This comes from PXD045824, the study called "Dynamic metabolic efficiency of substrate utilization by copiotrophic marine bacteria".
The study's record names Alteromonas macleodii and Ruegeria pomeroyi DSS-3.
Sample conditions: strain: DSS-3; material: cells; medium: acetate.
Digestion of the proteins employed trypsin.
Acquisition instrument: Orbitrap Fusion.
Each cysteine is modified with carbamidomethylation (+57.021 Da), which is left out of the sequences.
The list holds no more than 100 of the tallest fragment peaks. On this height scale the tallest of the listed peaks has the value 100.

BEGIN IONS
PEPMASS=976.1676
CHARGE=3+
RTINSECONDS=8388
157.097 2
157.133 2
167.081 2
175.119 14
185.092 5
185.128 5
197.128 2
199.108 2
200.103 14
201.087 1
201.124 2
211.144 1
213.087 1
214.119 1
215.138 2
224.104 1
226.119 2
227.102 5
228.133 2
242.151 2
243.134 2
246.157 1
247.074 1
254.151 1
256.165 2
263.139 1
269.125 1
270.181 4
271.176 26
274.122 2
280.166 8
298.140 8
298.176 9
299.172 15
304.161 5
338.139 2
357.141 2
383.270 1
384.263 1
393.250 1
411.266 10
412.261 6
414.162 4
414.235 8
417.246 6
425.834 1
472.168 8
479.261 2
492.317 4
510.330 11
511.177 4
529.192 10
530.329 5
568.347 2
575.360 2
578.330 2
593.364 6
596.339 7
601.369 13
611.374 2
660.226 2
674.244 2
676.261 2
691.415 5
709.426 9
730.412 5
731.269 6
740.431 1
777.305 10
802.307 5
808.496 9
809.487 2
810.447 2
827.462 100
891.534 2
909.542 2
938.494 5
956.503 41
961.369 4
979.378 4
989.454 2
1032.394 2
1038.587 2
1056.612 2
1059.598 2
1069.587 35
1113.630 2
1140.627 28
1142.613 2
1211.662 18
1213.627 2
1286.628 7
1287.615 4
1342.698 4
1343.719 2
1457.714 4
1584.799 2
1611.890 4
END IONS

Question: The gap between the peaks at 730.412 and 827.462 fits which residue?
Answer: Difference 97.050, in line with proline (P) (residue mass 97.053).

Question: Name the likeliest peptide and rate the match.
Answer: AAGVPSILVTFGPSGDDMAALEPEALLER, very strong, 99%

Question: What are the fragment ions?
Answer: 175.119: y(1), 304.161: y(2), 417.246: y(3), 530.329: y(4), 601.369: y(5), 730.412: y(6), 827.462: y(7), 414.235: y(7)++, 956.503: y(8), 1069.587: y(9), 1140.627: y(10), 1211.662: y(11), 1342.698: y(12), 1457.714: y(13), 200.103: b(3), 299.172: b(4), 596.339: b(7), 709.426: b(8), 808.496: b(9), 909.542: b(10), 1056.612: b(11), 1113.630: b(12), 1584.799: b(17), 938.494: y(8)-H2O, 1213.627: y(23)-H2O++, 578.330: b(7)-H2O, 691.415: b(8)-H2O, 891.534: b(10)-H2O, 1038.587: b(11)-H2O, 271.176: a(4), 568.347: a(7), 157.097: internal GV, 157.133: internal AL-CO, 167.081: internal PS-H2O, 185.092: internal PS, 185.128: internal AL, 197.128: internal VP, 199.108: internal EP-CO, 201.087: internal EA, 201.124: internal SI, 215.138: internal LE-CO, 227.102: internal EP, 228.133: internal AGV, 243.134: internal LE, 247.074: internal DM, 254.151: internal GVP, 256.165: internal AAL, 274.122: internal MAA, 280.166: internal PSI-H2O, 298.140: internal PEA, 298.176: internal PSI, 357.141: internal PSGD, 472.168: internal PSGDD, 510.330: internal PSILV, 611.374: internal PSILVT